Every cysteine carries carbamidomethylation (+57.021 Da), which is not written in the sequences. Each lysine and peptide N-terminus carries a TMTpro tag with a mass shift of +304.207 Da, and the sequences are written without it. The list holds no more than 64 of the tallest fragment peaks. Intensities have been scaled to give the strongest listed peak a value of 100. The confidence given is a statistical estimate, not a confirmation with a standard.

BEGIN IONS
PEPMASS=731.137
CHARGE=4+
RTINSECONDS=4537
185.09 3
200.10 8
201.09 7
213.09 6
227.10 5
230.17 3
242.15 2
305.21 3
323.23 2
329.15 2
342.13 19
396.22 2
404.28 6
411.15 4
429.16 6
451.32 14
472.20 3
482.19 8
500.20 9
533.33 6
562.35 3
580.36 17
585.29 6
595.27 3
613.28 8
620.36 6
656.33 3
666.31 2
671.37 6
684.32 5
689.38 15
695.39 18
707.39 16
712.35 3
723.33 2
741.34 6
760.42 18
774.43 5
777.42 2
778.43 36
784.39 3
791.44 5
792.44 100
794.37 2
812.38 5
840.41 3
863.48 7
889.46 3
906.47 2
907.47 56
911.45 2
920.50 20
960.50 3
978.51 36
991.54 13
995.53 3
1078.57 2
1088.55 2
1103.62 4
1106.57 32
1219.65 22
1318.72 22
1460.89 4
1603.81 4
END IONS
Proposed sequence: VESSAEAQIVPEDSALAGAPDEK
Chance of being right: 99%
Also possible: -
Mods: only the fixed ones
Elemental formula: C113[13C]14H207N27[15N]4O46
Theoretical neutral mass: 2920.5163 Da
Explained intensity: 86%
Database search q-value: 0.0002
From protein: Microtubule-associated protein (Map2, A0A8I6GHK9)
Residues: 270-292
Protein's organism: Rattus norvegicus
Precursor neutral mass: 2920.519 Da
Identified fragments:
185.09: int. PD-CO
200.10: int. AQ
201.09: int. AE
213.09: int. PD
227.10: int. PE
242.15: int. QI
305.21: tag ion
329.15: int. EAQ
342.13: int. PED
404.28: b_1
429.16: int. PEDS
451.32: y_1
500.20: int. PEDSA
533.33: b_2
562.35: y_2-H2O
580.36: y_2
613.28: int. PEDSAL
620.36: b_3
689.38: b_4-H2O
695.39: y_3
707.39: b_4
760.42: b_5-H2O
774.43: y_4-H2O
778.43: b_5
792.44: y_4
863.48: y_5
889.46: b_6-H2O
907.47: b_6
920.50: y_6
960.50: b_7-H2O
978.51: b_7
991.54: y_7
1078.57: a_8
1088.55: b_8-H2O
1106.57: b_8
1219.65: b_9
1318.72: b_10
1603.81: y_13

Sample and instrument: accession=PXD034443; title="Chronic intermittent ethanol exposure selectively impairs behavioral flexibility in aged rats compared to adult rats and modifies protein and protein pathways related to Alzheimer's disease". Taxon: Rattus norvegicus. The sample: material: hippocampus; time: young adult (8 weeks old at start); tmt mix: ethanol gavage and water gavage rats; fraction: 10. Cleaved with trypsin. Recorded on Q Exactive HF.